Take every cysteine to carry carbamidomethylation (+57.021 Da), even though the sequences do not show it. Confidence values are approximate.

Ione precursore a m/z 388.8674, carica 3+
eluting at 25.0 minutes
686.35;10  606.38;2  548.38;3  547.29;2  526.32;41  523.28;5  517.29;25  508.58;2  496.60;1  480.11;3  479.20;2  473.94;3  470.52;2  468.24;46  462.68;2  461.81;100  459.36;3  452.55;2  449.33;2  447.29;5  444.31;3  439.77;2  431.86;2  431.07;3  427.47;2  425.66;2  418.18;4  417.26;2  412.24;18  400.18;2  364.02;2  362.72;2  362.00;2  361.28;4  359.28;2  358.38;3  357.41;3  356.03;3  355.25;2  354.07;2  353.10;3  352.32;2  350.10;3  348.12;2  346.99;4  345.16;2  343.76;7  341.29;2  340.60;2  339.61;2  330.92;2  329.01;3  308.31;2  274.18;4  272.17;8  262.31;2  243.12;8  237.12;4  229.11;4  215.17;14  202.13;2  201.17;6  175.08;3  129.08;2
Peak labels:
- 461.81: y7++
- 526.32: y8++
- 517.29: y8-H2O++
- 412.24: y6++
- 215.17: a2+
- 686.35: y5+
- 243.12: b2+
- 272.17: y2+
- 343.76: y5++
- 523.28: y4+
- 447.29: b7++
- 175.08: y1+
Call: LEVHYHNPR
Est. probability: 0.99
Chemical formula: C52H77N17O14 | Monoisotopic mass: 1163.5836 Da | Intensity explained: 59% | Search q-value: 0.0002 | Observed mass: 1163.580 Da | Order taken from the database: H6-N7

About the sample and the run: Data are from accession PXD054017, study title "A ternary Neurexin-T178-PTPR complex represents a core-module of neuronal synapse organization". The study's record names Mus musculus and Rattus norvegicus. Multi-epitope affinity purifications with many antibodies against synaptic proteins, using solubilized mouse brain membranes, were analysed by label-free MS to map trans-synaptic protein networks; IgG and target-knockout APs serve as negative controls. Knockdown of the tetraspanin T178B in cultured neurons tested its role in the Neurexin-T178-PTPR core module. The sample was digested using trypsin. For these spectra the fragmentation method was CID. Fragment masses are of low resolution, good to about 0.5 m/z.